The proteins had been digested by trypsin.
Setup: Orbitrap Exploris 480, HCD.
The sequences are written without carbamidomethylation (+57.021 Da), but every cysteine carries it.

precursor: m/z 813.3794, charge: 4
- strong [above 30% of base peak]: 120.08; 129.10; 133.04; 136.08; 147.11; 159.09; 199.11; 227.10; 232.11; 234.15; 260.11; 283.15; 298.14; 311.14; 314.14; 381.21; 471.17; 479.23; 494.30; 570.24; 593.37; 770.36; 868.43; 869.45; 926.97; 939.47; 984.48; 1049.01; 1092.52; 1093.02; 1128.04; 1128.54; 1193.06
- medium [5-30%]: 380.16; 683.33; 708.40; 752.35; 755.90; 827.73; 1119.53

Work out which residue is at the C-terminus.
It is lysine (K).

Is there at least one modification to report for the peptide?
Yes, it bears deamidation on N15.

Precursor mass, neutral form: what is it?
(m/z − 1.00728) × 4 = 3249.488 Da.

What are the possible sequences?
FYCVLSPEASEDDLN[Deamidated]RLDSVACDVLFSK
Estimated probability: 0.90

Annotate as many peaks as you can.
120.08 is imm F, 129.10 is y1-H2O+, 133.04 is imm C(cam), 136.08 is imm Y, 147.11 is y1+, 199.11 is int. PE-CO, 227.10 is int. PE, 232.11 is int. CV-CO, 234.15 is y2+, 260.11 is int. CV, 283.15 is a2+, 298.14 is int. PEA, 311.14 is b2+, 314.14 is int. SPE, 381.21 is y3+, 471.17 is b3+, 494.30 is y4+, 570.24 is b4+, 593.37 is y5+, 683.33 is b5+, 708.40 is y6+, 770.36 is b6+, 827.73 is y22+++, 868.43 is y7+, 869.45 is y15++, 926.97 is y16++, 939.47 is y8+, 984.48 is y17++, 1049.01 is y18++, 1092.52 is y19++, 1093.02 is y19++ 13C, 1119.53 is y20-NH3++, 1128.04 is y20++, 1128.54 is y20++ 13C

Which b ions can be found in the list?
b2, b3, b4, b5 and b6.